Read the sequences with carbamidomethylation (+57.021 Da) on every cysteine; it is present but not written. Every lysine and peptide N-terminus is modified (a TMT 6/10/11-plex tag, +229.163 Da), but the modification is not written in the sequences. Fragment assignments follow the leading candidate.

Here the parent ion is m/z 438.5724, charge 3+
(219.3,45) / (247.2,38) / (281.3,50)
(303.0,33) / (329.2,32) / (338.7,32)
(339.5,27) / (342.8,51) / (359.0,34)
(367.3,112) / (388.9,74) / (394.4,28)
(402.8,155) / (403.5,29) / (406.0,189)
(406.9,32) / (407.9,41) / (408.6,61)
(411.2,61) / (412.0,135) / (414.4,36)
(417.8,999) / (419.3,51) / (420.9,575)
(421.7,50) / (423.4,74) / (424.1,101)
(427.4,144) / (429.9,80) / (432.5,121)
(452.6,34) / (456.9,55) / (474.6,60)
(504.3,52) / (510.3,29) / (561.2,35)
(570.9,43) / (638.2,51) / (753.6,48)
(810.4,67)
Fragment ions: b_4(2+) at 338.7; b_1 at 367.3; b_5(2+) at 402.8; y_7(2+) at 406.0; y_3 at 411.2; precursor-18(3+) at 432.5; b_2 at 504.3; y_4 at 510.3; b_3 at 561.2; y_6 at 753.6; y_7 at 810.4
Likeliest peptide: HHGDQVHVR
P(correct): 99%
Mods: only the fixed ones
Formula: C53[13C]4H89N20[15N]O15
Error: +0.2 ppm
Share of listed intensity explained: 23%
Protein's organism: Paratrimastix pyriformis
Measured neutral mass: 1312.695 Da

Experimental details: Species sampled: Paratrimastix pyriformis. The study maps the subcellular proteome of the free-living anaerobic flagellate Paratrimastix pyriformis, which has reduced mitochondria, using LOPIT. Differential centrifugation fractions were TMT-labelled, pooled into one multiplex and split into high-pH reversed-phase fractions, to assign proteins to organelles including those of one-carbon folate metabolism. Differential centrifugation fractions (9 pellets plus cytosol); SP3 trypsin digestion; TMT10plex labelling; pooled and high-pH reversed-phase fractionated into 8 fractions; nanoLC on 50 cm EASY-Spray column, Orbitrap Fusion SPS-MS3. Experimental condition: material: cells; tmt channels: differential centrifugation subcellular fractions (LOPIT). The protease here was trypsin. Data were collected with CID fragmentation on Orbitrap Fusion. The fragment scans are low resolution (about ±0.5 m/z).